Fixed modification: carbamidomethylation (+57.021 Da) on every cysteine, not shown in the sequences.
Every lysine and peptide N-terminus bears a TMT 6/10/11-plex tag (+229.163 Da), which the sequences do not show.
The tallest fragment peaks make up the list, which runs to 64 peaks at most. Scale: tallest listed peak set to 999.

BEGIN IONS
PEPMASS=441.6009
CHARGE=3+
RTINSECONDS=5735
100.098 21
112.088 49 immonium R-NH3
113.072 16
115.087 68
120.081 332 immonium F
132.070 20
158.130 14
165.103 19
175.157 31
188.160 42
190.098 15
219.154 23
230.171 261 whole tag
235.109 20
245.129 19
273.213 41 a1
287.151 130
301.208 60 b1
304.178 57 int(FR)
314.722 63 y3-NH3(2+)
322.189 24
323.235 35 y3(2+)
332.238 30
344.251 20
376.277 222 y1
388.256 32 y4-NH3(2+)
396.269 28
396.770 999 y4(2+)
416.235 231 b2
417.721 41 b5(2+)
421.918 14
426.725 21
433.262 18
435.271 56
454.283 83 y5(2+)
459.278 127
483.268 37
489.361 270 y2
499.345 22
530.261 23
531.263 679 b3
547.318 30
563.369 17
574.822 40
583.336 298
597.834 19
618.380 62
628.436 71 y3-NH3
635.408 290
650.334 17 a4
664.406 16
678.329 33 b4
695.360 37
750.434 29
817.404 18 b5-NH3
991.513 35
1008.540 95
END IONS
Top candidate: ADDFRLK
Posterior probability: 98%
PTMs: only the fixed ones
Explained intensity: 66%
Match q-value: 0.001
Specificity: one end was not made by the enzyme
Residues whose order the peaks leave open: none

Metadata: Sample species: Mus musculus. The study asks how the depalmitoylation enzyme APT1 (Lypla1) shapes insulin secretion and β-cell failure in diabetes. Palmitoylated proteins were enriched by acyl-resin assisted capture from pancreatic islets of APT1 global knockout mice and profiled by TMT-labelled proteomics to find APT1 substrates, leading to Scamp1. Conditions of this sample: material: pancreatic islets; extract: acyl-RAC palmitoylated protein enrichment. Digestion was done with trypsin. Instrument for these spectra: Q Exactive HF.